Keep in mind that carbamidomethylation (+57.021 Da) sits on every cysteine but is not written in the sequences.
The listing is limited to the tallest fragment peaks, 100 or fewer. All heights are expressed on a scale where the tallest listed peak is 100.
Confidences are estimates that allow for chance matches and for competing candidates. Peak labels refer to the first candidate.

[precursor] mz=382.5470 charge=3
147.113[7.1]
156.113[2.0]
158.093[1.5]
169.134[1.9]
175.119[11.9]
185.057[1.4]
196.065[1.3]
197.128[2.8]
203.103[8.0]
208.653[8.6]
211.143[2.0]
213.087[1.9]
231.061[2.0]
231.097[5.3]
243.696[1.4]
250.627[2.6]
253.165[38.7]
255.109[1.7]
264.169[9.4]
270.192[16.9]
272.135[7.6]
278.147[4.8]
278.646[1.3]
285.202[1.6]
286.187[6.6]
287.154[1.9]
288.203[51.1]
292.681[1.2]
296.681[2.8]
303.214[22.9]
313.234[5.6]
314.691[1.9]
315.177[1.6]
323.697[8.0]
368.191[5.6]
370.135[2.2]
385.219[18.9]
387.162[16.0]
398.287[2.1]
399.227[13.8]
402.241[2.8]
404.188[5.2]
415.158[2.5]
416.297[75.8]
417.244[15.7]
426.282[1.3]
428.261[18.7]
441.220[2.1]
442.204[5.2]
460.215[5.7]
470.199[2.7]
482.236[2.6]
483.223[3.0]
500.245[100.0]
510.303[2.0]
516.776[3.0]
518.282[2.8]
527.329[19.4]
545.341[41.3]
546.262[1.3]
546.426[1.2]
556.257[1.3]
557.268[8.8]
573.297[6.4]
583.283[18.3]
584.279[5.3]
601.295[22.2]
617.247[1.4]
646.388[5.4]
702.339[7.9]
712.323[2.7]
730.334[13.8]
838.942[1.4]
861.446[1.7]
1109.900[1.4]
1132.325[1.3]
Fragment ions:
147.113 y(1)
203.103 internal-TE-CO
208.653 y(3) 2+
213.087 internal-TE-H2O
231.061 internal-DD
231.097 internal-TE
250.627 b(4) 2+
253.165 b(2)-NH3
264.169 y(4)-H2O 2+
270.192 b(2)
272.135 internal-RD
285.202 y(2)-H2O
286.187 y(2)-NH3
303.214 y(2)
314.691 y(5)-H2O 2+
323.697 y(5) 2+
368.191 b(3)-NH3
385.219 b(3)
387.162 internal-RDD
398.287 y(3)-H2O
416.297 y(3)
482.236 b(4)-H2O
483.223 b(4)-NH3
500.245 b(4)
516.776 y(8) 2+
527.329 y(4)-H2O
545.341 y(4)
573.297 a(5)
583.283 b(5)-H2O
601.295 b(5)
646.388 y(5)
702.339 a(6)
712.323 b(6)-H2O
730.334 b(6)
ID: LRDDTELRK
Match probability: 99%
Mods: none; Error: -0.8 ppm; Matched intensity: 71%; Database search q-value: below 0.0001; Observed mass: 1144.619 Da; Order taken from the database: none

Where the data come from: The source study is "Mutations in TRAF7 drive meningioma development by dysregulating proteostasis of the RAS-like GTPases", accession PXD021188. This sample is of Homo sapiens origin. The study asks how loss of the E3 ubiquitin ligase TRAF7, mutated in meningioma, rewires the proteome of primary meningeal cells. These shotgun proteome runs likely compare TRAF7 knockdown (shTRAF7) with GFP control knockdown (shGFP), in triplicate. Recorded for this sample: material: primary meningeal cells; extract: tryptic digest, total proteome. Enzymatic digestion was performed using trypsin. Spectra were acquired on Q Exactive HF.